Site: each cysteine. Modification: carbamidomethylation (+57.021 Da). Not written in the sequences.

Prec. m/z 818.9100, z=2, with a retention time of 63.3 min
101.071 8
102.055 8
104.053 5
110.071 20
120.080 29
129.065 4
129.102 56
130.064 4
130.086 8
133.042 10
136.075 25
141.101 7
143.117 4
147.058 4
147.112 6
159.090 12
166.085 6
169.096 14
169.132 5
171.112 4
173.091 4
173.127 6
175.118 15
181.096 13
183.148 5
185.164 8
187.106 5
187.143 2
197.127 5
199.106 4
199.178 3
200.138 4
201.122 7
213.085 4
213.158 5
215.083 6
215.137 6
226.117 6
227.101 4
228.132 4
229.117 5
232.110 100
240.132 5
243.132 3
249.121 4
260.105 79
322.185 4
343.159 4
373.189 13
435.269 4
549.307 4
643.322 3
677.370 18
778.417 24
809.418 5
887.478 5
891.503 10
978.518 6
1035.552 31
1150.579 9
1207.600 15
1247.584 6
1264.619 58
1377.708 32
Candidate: CVIGGDGSLTGANIFR, probability 50%; CVIGGDGSLTGANLFR, probability 50%
These differ only by I and L, which have the same mass.
Precursor neutral mass: 1635.805 Da
Interpreted peaks, assuming the first: 101.071 = GA-CO internal, 120.080 = imm(F), 129.065 = GA internal, 133.042 = a1+, 143.117 = IG-CO internal, 171.112 = IG internal, 173.127 = SL-CO internal, 175.118 = y1+, 185.164 = VI-CO internal, 187.143 = LT-CO internal, 197.127 = LT-H2O internal, 200.138 = NI-CO internal, 201.122 = SL internal, 213.158 = VI internal, 215.137 = LT internal, 228.132 = NI internal, 232.110 = a2+, 260.105 = b2+, 322.185 = y2+, 343.159 = IGGD internal, 373.189 = b3+, 435.269 = y3+, 549.307 = y4+, 677.370 = y6+, 778.417 = y7+, 891.503 = y8+, 1035.552 = y10+, 1150.579 = y11+, 1207.600 = y12+, 1247.584 = y13-NH3+, 1264.619 = y13+, 1377.708 = y14+

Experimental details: The material is from Homo sapiens. Sample details: material: ejaculated spermatozoa. For these spectra the fragmentation method was HCD.